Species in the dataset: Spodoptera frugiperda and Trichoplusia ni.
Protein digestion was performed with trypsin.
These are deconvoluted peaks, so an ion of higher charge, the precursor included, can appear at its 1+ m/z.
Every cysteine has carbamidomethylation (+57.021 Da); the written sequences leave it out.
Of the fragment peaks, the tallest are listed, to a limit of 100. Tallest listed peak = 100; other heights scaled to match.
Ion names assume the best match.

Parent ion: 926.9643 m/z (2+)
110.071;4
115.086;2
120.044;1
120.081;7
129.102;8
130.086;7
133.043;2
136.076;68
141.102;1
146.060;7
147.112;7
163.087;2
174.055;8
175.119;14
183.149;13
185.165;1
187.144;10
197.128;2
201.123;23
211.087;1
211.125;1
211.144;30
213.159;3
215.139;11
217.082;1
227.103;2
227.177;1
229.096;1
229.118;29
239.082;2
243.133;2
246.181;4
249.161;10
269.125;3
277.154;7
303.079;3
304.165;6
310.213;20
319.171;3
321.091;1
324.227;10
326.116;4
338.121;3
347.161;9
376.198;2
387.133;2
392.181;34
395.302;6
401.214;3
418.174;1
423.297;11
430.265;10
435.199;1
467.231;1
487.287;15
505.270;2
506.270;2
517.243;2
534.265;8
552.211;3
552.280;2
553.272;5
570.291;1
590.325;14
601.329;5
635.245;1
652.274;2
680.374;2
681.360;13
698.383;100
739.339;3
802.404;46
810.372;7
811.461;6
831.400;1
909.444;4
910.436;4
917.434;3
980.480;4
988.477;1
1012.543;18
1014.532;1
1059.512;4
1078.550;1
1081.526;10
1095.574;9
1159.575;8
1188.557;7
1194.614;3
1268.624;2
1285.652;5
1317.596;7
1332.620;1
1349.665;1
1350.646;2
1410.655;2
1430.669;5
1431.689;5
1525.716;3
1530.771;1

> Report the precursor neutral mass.
(m/z − 1.00728) × 2 = 1851.914 Da.

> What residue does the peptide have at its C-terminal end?
It is arginine (R).

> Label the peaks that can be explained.
175.12: y_1 +R; 553.27: y_4 +SYQ; 739.34: y_6 +GE; 810.37: y_7 +A; 909.44: y_8 +V; 980.48: y_9 +A; 1081.53: y_10 +T; 1194.61: y_11 +L; 1525.72: y_14 +DSE; 215.14: b_2 +TL; 197.13: b_2-H2O; 310.21: b_3-H2O; 187.14: a_2; 136.08: Y immonium

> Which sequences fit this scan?
1. TLLDSELTAVAGESYQR	firm

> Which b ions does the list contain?
b2.

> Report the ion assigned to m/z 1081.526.
At m/z 1081.526: y_10, corresponding to the last 10 residues (TAVAGESYQR), charge 1+.

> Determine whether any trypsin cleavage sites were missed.
Missed sites: 0.

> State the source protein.
Serine/threonine-protein kinase TOR (SFRICE_000979, A0A2H1WT31, Spodoptera frugiperda), residues 1527 to 1543 (shared; other genes: 1).